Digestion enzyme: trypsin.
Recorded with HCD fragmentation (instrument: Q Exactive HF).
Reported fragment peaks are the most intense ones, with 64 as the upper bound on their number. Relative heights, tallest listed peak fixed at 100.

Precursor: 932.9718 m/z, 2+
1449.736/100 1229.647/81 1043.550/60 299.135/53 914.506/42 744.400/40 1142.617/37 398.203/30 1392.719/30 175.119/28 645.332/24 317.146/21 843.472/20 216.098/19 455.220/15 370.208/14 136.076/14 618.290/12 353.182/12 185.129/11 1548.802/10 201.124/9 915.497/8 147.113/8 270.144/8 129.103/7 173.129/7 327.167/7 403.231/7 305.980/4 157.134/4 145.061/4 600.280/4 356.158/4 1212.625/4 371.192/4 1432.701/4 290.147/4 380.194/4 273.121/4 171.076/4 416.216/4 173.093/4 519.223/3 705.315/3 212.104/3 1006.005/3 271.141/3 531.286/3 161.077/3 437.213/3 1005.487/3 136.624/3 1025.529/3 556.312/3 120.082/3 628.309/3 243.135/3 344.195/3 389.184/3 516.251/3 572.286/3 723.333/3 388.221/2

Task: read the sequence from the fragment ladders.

Converting the precursor at m/z 932.9718 (2+) to neutral mass gives 1863.929 Da.

Series: y; read from: C-terminus; start: water plus a proton (19.018):
y1 175.119: +156.101 = R
y2 290.147: +115.028 = D
y3 403.231: +113.084 = L/I
y4 531.286: +128.055 = Q
y5 645.332: +114.046 = N
y6 744.400: +99.068 = V
y7 843.472: +99.072 = V
y8 914.506: +71.034 = A
y9 1043.550: +129.044 = E
y10 1142.617: +99.067 = V
y11 1229.647: +87.030 = S
y12 1392.719: +163.072 = Y
y13 1449.736: +57.017 = G
y14 1548.802: +99.066 = V
Intact peptide (MH+) less the final y ion: 316.13 = a mass that would fit C(+57.02) + R

Series: b; read from: N-terminus; start: a proton (1.007):
b2 145.061: +144.054 = a mass that would fit G + S
b3 216.098: +71.037 = A
b4 317.146: +101.048 = T
b5 416.216: +99.070 = V
b(n) 723.333: +307.117 = a mass that would fit C(+57.02) + F

Sequence with mass gaps: {144.054}ATVGYSVEAVVNQLDR. Any L could be I.

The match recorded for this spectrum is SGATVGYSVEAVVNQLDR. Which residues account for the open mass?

The gap of 144.054 is SG, calculated 144.053.
Whole peptide: calculated 1863.933 Da, measured 1863.929.

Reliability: confident
Annotation: 175.119 y1+; 290.147 y2+; 403.231 y3+; 531.286 y4+; 645.332 y5+; 744.400 y6+; 843.472 y7+; 914.506 y8+; 1043.550 y9+; 1142.617 y10+; 1229.647 y11+; 1392.719 y12+; 1449.736 y13+; 1548.802 y14+; 145.061 b2+; 216.098 b3+; 317.146 b4+; 416.216 b5+; 723.333 b8+; 273.121 y2-NH3+; 628.309 y5-NH3+; 1212.625 y11-NH3+; 1432.701 y13-NH3+; 299.135 b4-H2O+; 398.203 b5-H2O+; 455.220 b6-H2O+; 618.290 b7-H2O+; 705.315 b8-H2O+; 388.221 a5+; 173.093 internal-AT; 173.129 internal-TV-CO; 201.124 internal-TV; 136.076 immonium Y